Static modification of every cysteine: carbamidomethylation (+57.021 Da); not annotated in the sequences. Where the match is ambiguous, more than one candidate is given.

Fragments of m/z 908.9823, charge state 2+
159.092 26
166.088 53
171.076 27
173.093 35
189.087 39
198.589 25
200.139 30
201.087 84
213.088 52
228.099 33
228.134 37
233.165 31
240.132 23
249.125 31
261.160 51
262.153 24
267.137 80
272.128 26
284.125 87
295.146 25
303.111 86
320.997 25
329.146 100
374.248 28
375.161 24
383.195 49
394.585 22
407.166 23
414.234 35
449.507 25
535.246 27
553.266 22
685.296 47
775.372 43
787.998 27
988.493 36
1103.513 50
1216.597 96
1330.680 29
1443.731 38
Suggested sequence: FLLNILDNVQANAESR - fairly high
Modifications: none | Elemental formula: C79H129N23O26 | Precursor neutral mass: 1815.950 Da
Fragment matches: 262.153 is y2+; 775.372 is y7+; 988.493 is y9+; 1103.513 is y10+; 1216.597 is y11+; 1443.731 is y13+; 261.160 is b2+; 374.248 is b3+; 233.165 is a2+; 329.146 is internal DNV

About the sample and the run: Recorded for this sample: organism: Plasmodium falciparum; strain: NF54; extract: streptavidin pull-down of biotinylated proteins; method: nanoLC-MS/MS Orbitrap Exploris 480 DDA positive mode. Protease used: trypsin. Fragmentation used: HCD.